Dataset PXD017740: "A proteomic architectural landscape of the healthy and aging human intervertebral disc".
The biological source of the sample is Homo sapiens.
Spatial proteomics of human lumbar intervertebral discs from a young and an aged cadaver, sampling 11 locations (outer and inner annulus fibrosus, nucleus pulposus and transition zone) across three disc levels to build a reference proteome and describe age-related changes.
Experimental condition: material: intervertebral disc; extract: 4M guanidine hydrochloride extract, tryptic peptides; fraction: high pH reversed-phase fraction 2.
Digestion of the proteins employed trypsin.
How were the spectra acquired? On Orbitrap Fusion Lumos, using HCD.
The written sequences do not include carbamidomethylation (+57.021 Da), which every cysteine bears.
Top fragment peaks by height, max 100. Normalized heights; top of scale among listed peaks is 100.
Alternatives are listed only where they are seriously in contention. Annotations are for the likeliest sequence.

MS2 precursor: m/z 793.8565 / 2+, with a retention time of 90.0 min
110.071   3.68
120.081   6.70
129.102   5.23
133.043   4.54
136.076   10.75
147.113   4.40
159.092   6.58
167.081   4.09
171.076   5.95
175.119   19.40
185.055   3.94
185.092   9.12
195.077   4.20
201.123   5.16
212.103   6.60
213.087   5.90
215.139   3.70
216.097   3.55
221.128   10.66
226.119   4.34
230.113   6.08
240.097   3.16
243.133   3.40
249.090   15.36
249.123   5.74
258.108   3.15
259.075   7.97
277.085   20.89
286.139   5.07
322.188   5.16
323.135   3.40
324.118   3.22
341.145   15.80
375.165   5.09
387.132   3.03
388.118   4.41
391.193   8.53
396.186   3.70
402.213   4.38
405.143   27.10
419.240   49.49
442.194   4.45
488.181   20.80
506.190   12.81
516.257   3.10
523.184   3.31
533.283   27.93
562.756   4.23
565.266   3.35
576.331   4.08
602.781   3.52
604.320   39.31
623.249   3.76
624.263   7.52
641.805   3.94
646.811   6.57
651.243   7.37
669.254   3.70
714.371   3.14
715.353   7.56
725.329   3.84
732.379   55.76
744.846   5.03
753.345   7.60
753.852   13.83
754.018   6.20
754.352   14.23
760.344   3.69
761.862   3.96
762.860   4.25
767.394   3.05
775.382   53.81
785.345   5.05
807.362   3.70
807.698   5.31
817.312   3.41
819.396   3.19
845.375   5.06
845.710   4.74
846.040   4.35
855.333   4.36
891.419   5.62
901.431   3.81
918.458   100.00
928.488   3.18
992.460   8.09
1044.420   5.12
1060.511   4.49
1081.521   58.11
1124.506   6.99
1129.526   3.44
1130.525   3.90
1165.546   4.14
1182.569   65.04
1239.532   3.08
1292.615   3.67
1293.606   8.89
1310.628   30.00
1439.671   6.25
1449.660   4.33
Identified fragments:
y1: 175.119
y2: 322.188
y3: 419.240
y4: 533.283
y5: 604.320
y6: 732.379
y7: 918.458
y8: 1081.521
y9: 1182.569
y10: 1310.628
y11: 1439.671
b2: 277.085
b3: 405.143
b4: 506.190
b5: 669.254
b6: 855.333
y3-NH3: 402.213
y4-NH3: 516.257
y6-NH3: 715.353
y7-NH3: 901.431
y9-NH3: 1165.546
y10-H2O: 1292.615
y10-NH3: 1293.606
y10-H2O^2: 646.811
b2-CH4SO: 213.087
b2-H2O: 259.075
b3-CH4SO: 341.145
b3-H2O: 387.132
b3-NH3: 388.118
b4-CH4SO: 442.194
b4-H2O: 488.181
b5-H2O: 651.243
a2: 249.090
precursor-CH4SO^2: 761.862
precursor-NH3^2: 785.345
internal-NP: 212.103
internal-QT: 230.113
internal-EQ-H2O: 240.097
internal-EQ: 258.108
imm F: 120.081
imm Y: 136.076
imm W: 159.092
Match: M[Oxidation]EQTYWQANPFR
Match confidence: 99%
Modifications: oxidation on M1 | Elemental formula: C71H99N19O21S | Precursor error: +0.1 ppm | Bond coverage: 11 of 11 | Protein: Cartilage oligomeric matrix protein (COMP, P49747) | Taxon: Homo sapiens | Neutral mass: 1585.698 Da | Peptide ends: one end was not made by the enzyme | Order not shown by the fragments: none